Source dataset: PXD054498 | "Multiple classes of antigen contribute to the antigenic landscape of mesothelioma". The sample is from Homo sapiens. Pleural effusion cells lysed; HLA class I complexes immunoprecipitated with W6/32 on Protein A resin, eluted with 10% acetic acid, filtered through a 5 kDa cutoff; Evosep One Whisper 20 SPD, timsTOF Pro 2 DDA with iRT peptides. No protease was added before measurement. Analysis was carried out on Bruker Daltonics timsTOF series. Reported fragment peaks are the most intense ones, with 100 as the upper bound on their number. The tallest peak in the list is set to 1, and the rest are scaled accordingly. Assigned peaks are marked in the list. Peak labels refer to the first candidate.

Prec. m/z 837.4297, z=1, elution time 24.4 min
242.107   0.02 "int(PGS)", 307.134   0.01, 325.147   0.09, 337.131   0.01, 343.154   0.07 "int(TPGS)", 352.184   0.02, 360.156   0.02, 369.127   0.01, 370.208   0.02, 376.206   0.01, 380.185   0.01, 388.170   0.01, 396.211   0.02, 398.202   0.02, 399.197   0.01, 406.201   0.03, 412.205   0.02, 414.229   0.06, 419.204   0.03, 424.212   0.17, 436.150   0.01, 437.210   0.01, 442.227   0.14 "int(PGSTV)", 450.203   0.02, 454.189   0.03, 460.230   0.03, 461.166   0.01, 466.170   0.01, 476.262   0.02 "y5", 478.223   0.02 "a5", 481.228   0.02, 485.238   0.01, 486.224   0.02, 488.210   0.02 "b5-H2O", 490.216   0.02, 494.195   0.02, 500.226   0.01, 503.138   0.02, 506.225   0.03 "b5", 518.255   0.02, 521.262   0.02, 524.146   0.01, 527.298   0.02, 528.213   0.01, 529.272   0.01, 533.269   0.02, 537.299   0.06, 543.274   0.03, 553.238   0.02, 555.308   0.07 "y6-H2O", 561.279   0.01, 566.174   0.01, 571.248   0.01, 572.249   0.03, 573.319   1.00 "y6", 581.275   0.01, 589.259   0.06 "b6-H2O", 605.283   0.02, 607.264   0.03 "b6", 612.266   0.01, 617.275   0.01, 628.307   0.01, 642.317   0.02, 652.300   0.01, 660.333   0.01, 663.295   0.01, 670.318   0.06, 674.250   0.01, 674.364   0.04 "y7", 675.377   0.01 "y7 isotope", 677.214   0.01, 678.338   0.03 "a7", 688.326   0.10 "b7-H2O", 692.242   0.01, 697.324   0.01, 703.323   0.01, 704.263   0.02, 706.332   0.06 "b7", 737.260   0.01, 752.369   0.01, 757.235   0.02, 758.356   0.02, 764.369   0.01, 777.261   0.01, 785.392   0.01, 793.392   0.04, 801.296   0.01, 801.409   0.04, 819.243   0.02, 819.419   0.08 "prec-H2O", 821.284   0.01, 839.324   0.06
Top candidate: YTPGSTVL
Posterior probability: 99%
Precursor mass error: -6.6 ppm; Explained intensity: 52%; Cleavages seen: 6 of 7